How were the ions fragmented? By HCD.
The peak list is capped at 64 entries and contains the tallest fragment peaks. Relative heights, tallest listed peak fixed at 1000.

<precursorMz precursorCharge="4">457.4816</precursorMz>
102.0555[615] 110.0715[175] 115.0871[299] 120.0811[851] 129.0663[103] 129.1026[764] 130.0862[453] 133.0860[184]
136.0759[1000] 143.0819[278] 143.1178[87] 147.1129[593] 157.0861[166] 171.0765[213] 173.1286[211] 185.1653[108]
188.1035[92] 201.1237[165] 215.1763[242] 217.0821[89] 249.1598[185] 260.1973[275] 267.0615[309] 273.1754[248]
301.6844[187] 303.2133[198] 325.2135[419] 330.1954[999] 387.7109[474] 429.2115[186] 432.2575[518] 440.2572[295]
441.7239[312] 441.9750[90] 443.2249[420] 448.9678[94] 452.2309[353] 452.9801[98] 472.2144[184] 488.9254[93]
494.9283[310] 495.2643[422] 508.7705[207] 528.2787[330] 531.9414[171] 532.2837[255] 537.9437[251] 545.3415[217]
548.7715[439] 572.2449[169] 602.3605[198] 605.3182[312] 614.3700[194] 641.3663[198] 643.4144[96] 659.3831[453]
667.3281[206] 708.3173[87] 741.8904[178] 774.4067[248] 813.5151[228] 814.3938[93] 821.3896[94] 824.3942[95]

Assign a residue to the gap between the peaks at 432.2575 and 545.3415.
Observed difference: 113.0840. Matching residue: leucine or isoleucine (L/I). Residue mass: 113.0841.

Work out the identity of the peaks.
102.0555: imm(E) | 120.0811: imm(F) | 129.1026: y1-H2O | 130.0862: y1-NH3 | 136.0759: imm(Y) | 147.1129: y1 | 188.1035: a2 | 273.1754: y4^2 | 301.6844: y5^2 | 303.2133: y2 | 330.1954: y6^2 | 387.7109: y7^2 | 432.2575: y3 | 443.2249: y8-H2O^2 | 452.2309: y8^2 | 452.9801: prec-H2O^4 | 494.9283: y12^3 | 495.2643: y12^3 isotope | 508.7705: y9^2 | 537.9437: y13^3 | 545.3415: y4 | 602.3605: y5 | 641.3663: y6-H2O | 659.3831: y6 | 741.8904: y12^2 | 774.4067: y7

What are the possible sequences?
NTEFRYLEDGGLERK
Probability: 99%

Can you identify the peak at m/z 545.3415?
At m/z 545.3415: y4, corresponding to the last 4 residues (LERK), charge 1+.

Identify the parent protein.
Epoxide hydrolase 1 (EPHX1, P07099), residues 334 to 348.